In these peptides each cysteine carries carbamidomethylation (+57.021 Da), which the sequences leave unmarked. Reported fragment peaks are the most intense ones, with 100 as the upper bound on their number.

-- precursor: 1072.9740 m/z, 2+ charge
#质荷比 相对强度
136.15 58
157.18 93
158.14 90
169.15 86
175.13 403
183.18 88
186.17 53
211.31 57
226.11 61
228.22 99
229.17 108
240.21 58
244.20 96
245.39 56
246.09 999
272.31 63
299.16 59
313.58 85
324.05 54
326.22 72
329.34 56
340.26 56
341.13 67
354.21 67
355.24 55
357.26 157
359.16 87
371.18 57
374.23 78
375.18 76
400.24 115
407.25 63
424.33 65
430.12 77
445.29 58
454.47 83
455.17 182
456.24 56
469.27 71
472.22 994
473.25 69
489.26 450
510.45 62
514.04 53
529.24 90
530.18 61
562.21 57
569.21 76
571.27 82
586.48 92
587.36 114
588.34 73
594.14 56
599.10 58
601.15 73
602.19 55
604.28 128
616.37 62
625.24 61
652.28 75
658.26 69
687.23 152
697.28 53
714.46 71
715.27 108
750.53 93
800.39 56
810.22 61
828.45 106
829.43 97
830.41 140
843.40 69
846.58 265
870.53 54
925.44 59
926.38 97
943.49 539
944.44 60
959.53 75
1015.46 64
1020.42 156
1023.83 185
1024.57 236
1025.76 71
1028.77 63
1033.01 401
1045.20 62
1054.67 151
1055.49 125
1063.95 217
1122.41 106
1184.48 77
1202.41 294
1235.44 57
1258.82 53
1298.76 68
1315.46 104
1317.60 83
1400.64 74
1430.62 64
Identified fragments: y1 = 175.13 | y2 = 246.09 | y4 = 489.26 | y5 = 604.28 | y7 = 830.41 | y8 = 959.53 | y9 = 1202.41 | y10 = 1317.60 | y11 = 1430.62 | b2 = 228.22 | b3 = 357.26 | b4 = 472.22 | b5 = 529.24 | b6 = 616.37 | b7 = 715.27 | b8 = 828.45 | b9 = 943.49 | b11 = 1315.46 | y1-H2O = 157.18 | y2-NH3 = 229.17 | y9-H2O = 1184.48 | b3-NH3 = 340.26 | b4-NH3 = 455.17 | b7-H2O = 697.28 | b9-H2O = 925.44 | b9-NH3 = 926.38 | a3 = 329.34 | a8 = 800.39 | a12 = 1400.64 | precursor-H2O++ = 1063.95 | b4-NH3 isotope = 456.24 | b4 isotope = 473.25 | b9 isotope = 944.44
Best hit: RAEDGSVIDY(+79.97)ELIDQDAR
Certainty: secure
Also possible: n/a
PTMs: phosphorylation on Y10 | Formula: C86H138N25O37P | Precursor error: -4.1 ppm | Intensity explained: 52% | Bond coverage: 14 of 17 | From protein: Annexin A2 (ANXA2, P07355) | Location: 179-196

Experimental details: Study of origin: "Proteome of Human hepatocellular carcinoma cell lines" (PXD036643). The sample was prepared from Homo sapiens. Sample conditions: run type: fraction series; strain: HCCLM3; material: cultured cells; health: hepatocellular carcinoma; medium: DMEM with 10% fetal bovine serum; extract: whole-cell lysate tryptic peptides, high-pH reversed-phase fractionated; fraction: 1. For digestion, trypsin was used. Spectra were recorded on Q Exactive HF using HCD fragmentation. MS2 resolution: low (0.5 m/z tolerance).